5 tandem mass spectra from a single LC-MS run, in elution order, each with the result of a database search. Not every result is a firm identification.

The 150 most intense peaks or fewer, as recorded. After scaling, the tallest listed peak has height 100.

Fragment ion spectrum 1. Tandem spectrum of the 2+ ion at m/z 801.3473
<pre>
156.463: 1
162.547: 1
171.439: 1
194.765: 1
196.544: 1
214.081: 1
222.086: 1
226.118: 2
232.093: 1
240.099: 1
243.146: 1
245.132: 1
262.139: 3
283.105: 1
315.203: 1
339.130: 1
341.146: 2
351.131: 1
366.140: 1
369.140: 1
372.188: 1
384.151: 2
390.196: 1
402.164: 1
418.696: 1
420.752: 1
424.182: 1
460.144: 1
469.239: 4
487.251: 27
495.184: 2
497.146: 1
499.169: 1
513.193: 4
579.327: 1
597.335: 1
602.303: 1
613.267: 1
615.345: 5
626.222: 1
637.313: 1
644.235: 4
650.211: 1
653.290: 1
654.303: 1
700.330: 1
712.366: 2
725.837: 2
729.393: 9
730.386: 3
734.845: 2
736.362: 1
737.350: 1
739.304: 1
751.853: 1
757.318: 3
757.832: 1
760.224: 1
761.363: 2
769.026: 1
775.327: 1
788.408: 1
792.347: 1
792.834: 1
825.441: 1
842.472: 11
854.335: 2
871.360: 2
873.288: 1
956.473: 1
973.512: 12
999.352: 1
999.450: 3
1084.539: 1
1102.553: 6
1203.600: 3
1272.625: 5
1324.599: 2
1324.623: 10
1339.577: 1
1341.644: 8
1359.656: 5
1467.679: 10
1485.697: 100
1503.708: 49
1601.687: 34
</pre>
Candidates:
1) SGS(ph)STEMLNKPQDK (confidence 0.55)
2) SGSS(ph)TEMLNKPQDK (confidence 0.30)
3) S(ph)GSSTEMLNKPQDK (confidence 0.10)
Positional isomers that this scan does not fully resolve.
Source protein: Nectin cell adhesion molecule 3 (LOC113062588, A0A6P6LUX4)
Explained peaks, taking the likeliest candidate: 214.08 b3-H3PO4 | 262.14 y2 | 341.15 int(PQD) | 372.19 y3-H2O | 390.20 y3 | 402.16 b5-H3PO4 | 469.24 y4-H2O | 487.25 y4 | 597.34 y5-H2O | 602.30 y10++ | 615.35 y5 | 637.31 y11-NH3++ | 712.37 y6-NH3 | 729.39 y6 | 757.83 y13++ | 760.22 b7 | 775.33 b8-H3PO4 | 792.35 p-H2O++ | 792.83 p-NH3++ | 825.44 y7-NH3 | 842.47 y7 | 973.51 y8 | 1084.54 y9-H2O | 1102.55 y9 | 1203.60 y10 | 1272.63 y11-H2O | 1359.66 y12-H3PO4 | 1601.69 p

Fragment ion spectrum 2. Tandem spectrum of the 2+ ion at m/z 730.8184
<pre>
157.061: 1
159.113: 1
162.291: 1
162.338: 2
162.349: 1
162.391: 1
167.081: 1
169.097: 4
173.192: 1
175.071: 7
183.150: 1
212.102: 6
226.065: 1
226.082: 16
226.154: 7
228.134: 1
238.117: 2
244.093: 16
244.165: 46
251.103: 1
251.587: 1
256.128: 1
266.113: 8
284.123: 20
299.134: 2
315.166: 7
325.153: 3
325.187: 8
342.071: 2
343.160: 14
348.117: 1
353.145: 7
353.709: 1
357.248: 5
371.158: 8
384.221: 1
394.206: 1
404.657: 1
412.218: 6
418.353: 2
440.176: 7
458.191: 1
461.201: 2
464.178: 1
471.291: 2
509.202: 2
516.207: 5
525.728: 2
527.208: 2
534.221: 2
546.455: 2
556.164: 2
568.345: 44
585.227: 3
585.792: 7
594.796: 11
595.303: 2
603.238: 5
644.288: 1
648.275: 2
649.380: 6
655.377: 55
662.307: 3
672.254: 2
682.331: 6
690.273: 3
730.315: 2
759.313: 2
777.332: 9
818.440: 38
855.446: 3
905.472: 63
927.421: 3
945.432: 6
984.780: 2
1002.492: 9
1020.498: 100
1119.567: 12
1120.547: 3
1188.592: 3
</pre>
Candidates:
1) SSS(ph)VDSYSPNLPK (confidence 0.98)
Share of listed intensity explained: 72% | Source protein: LOW QUALITY PROTEIN: microtubule-associated protein 1A-like (LOC113106275, A0A6P6PRR7)
Explained peaks: 157.06 b2-H2O | 175.07 b2 | 212.10 int(PN) | 226.15 y2-H2O | 228.13 int(NL) | 244.09 b3-H3PO4 | 244.17 y2 | 251.10 int(SY) | 299.13 int(SPN) | 325.19 int(PNL) | 342.07 b3 | 343.16 b4-H3PO4 | 357.25 y3 | 412.22 int(SPNL) | 458.19 b5-H3PO4 | 471.29 y4 | 556.16 b5 | 568.35 y5 | 594.80 y11-H3PO4++ | 595.30 y11-H3PO4++ 13C | 655.38 y6 | 818.44 y7 | 905.47 y8 | 1002.49 y9-H2O | 1020.50 y9 | 1119.57 y10 | 1188.59 y11-H3PO4

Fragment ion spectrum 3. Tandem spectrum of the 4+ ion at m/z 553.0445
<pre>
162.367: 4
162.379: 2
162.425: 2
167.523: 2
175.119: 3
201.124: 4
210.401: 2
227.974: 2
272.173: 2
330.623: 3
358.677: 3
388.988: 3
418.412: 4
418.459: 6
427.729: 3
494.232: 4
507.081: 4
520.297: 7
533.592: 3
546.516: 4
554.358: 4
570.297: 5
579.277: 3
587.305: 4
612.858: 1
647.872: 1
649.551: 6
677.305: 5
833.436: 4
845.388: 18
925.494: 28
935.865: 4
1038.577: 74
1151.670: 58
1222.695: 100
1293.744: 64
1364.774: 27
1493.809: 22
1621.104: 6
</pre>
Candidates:
1) KETEVEEAAAIIAQRPSNPR (confidence 0.99)
Share of listed intensity explained: 83% | Source protein: Drebrin (LOC113070115, A0A6P6MS44)
Explained peaks: 175.12 y1 | 272.17 y2 | 358.68 b6++ | 427.73 y7++ | 494.23 b9++ | 570.30 y5 | 587.31 b5 | 845.39 b7 | 925.49 y8 | 1038.58 y9 | 1151.67 y10 | 1222.70 y11 | 1293.74 y12 | 1364.77 y13 | 1493.81 y14

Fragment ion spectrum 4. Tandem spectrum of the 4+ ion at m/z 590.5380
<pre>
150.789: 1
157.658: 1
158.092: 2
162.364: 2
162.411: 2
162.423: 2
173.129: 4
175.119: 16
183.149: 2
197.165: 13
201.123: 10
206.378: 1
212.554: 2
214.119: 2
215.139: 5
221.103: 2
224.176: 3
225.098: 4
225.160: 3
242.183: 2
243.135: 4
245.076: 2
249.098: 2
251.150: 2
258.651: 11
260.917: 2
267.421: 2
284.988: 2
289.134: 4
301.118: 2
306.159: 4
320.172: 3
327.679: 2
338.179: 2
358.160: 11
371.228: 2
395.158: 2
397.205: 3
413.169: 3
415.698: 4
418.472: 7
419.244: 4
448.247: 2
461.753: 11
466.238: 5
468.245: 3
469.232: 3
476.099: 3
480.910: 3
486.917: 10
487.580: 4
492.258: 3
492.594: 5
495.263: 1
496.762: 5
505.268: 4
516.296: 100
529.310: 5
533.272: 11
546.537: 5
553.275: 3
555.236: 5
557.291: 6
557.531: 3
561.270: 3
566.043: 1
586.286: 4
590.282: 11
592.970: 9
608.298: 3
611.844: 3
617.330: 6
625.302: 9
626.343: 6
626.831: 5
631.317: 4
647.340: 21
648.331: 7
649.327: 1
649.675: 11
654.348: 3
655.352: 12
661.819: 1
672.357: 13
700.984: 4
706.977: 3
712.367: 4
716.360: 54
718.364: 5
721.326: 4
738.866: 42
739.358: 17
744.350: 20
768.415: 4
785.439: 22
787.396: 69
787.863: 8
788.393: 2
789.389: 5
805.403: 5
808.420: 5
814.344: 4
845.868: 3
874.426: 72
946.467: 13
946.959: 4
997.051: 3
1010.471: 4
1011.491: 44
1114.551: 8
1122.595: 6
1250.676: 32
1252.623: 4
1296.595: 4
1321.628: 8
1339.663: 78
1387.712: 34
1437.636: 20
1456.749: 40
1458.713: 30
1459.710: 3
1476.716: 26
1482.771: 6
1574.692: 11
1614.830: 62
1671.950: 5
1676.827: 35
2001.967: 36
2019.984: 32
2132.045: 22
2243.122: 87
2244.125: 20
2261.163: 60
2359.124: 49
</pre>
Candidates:
1) KLEDVSIHSIQHSAS(ph)MPLMR (confidence 0.98)
Share of listed intensity explained: 65% | Source protein: Tumor protein D52-like isoform X2 (LOC113091845, A0A6P6NXB1)
Explained peaks: 158.09 y1-NH3 | 173.13 int(SI-CO) | 175.12 y1 | 201.12 int(SI) | 215.14 int(LE-CO) | 224.18 b2-H2O | 225.10 int(HS) | 225.16 b2-NH3 | 242.18 b2 | 243.14 int(LE) | 245.08 int(ED) | 251.15 int(IH) | 258.65 y4++ | 289.13 y2-NH3 | 306.16 y2 | 320.17 int(SIH-H2O) | 327.68 b6-H2O++ | 338.18 int(SIH) | 358.16 int(LED) | 371.23 b3 | 419.24 y3 | 461.75 b8++ | 466.24 int(HSIQ) | 468.25 b4-H2O | 469.23 b4-NH3 | 492.26 b13+++ | 492.59 b13+++ 13C | 496.76 b9-NH3++ | 505.27 b9++ | 516.30 y4 | 555.24 y9++ | 566.04 p-H3PO4++++ | 586.29 p-NH3++++ | 617.33 b11-NH3++ | 625.30 y16+++ | 647.34 y5 | 654.35 b6-H2O | 672.36 b6 | 716.36 y6-H3PO4 | 738.87 y13-H3PO4++ | 744.35 y19+++ | 768.42 b7-NH3 | 785.44 b7 | 787.40 y7-H3PO4 | 787.86 y13++ | 788.39 y7-H3PO4 13C | 814.34 y6 | 874.43 y8-H3PO4 | 1011.49 y9-H3PO4 | 1250.68 b11 | 1252.62 y11-H3PO4 | 1339.66 y12-H3PO4 | 1387.71 b12 | 1437.64 y12 | 1456.75 b13-H2O | 1476.72 y13-H3PO4 | 1574.69 y13 | 1614.83 b15-H3PO4 | 1676.83 y15-H3PO4 | 2019.98 y18-H3PO4 | 2359.12 p

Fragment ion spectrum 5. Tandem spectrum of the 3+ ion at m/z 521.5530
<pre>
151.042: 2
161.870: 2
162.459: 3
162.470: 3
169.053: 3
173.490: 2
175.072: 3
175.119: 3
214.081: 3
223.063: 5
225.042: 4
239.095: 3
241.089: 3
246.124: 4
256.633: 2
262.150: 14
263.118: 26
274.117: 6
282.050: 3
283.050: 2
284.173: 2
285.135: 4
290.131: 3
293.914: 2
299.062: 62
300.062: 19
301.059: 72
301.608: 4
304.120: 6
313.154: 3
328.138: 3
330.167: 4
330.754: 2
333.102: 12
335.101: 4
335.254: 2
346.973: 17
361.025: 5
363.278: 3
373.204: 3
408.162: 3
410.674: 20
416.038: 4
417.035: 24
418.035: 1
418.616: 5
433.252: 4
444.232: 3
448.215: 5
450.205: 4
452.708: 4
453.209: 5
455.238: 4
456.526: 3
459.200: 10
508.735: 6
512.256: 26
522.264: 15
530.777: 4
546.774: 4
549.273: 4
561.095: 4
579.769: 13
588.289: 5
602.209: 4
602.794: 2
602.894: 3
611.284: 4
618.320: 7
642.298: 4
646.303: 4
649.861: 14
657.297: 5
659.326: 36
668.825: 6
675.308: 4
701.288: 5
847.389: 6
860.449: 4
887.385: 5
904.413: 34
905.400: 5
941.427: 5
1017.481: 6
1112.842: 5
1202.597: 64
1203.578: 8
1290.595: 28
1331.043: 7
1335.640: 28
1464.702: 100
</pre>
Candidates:
1) SSGS(ph)FLGGMFGGNHK (confidence 0.65)
2) S(ph)SGSFLGGMFGGNHK (confidence 0.25)
3) SS(ph)GSFLGGMFGGNHK (confidence 0.05)
Positional isomers that this scan does not fully resolve.
Explained peaks, taking the likeliest candidate: 175.07 b2 | 214.08 b3-H2O | 256.63 y5++ | 284.17 y2 | 330.17 y6++ | 452.71 y9++ | 455.24 y4 | 512.26 y5 | 642.30 y6-NH3 | 659.33 y6 | 675.31 b8-H3PO4 | 847.39 y8 | 887.39 y9-NH3 | 904.41 y9 | 1017.48 y10 | 1290.60 y13-H3PO4

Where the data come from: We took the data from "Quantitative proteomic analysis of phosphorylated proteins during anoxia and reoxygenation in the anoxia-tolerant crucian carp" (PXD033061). Source organism: Carassius carassius. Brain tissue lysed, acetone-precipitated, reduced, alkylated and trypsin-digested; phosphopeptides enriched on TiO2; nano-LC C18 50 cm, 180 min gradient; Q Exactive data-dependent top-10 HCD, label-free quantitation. Experimental condition: material: brain; extract: phosphopeptides (TiO2 enrichment). The proteins underwent trypsin digestion. MS/MS acquired on Q Exactive.